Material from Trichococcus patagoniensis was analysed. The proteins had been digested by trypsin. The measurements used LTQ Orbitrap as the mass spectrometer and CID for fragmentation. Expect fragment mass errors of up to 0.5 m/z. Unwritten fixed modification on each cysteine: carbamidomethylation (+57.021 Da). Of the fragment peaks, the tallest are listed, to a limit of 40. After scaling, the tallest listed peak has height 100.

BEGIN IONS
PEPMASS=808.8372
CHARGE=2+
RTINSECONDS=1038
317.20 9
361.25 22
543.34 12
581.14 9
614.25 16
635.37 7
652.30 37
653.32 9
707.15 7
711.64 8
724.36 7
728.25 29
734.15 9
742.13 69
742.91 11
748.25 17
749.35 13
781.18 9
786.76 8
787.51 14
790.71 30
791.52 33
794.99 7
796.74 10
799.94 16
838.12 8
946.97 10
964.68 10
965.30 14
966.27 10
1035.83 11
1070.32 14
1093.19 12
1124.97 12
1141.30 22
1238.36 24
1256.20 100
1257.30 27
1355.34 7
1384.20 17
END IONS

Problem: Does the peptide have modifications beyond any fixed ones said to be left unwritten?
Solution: No modification to report.

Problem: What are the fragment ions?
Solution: 361.25 y(3), 581.14 y(5), 652.30 y(6), 781.18 y(7), 1070.32 y(9), 1141.30 y(10), 707.15 b(6), 965.30 b(8), 1093.19 b(10), 1256.20 b(11), 1384.20 b(12), 742.13 b(13)++, 1238.36 b(11)-H2O, 799.94 parent-H2O++, 653.32 y(6) isotope, 966.27 b(8) isotope, 1257.30 b(11) isotope

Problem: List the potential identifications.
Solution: MSEQACEEAGYKVD [very strong, 99%]

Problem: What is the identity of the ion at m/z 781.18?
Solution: The peak at m/z 781.18 is y(7): the last 7 residues (EAGYKVD), charge 1+.